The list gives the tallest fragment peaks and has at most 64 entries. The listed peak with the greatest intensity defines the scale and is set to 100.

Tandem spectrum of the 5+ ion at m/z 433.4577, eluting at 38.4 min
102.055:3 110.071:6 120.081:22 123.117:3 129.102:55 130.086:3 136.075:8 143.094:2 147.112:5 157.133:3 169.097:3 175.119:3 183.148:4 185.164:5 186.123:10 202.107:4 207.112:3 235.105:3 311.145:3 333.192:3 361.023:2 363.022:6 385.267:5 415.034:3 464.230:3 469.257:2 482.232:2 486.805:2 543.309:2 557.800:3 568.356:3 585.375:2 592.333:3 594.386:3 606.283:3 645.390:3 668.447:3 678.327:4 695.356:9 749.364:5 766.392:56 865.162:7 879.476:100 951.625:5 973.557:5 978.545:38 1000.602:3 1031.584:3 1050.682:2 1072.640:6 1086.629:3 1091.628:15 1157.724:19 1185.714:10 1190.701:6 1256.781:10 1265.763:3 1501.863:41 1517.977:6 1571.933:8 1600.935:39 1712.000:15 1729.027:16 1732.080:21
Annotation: 120.081 = imm F; 136.075 = imm Y; 169.097 = b2-NH3; 175.119 = y1; 186.123 = b2; 333.192 = b3; 464.230 = b4; 482.232 = y4; 645.390 = y12(2+); 678.327 = y6-NH3; 695.356 = y6; 749.364 = y7-NH3; 766.392 = y7; 879.476 = y8; 973.557 = b9; 978.545 = y9; 1072.640 = b10; 1091.628 = y10; 1157.724 = a11; 1185.714 = b11; 1190.701 = y11; 1571.933 = y15
Rank 1: GKFMKPGKVVLVLAGRYSGR (confident, 98%)
Elemental formula: C99H167N29O23S
Calculated mass: 2162.2510 Da
Precursor error: +0.5 ppm
Intensity explained: 51%
Residues whose order the peaks leave open: G1-K2, P6-K8, G15-R16, Y17-G19

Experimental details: The sample material stems from Mus musculus. Was there a digestion step? No, the peptides were measured without protease treatment. Instrument | Q Exactive.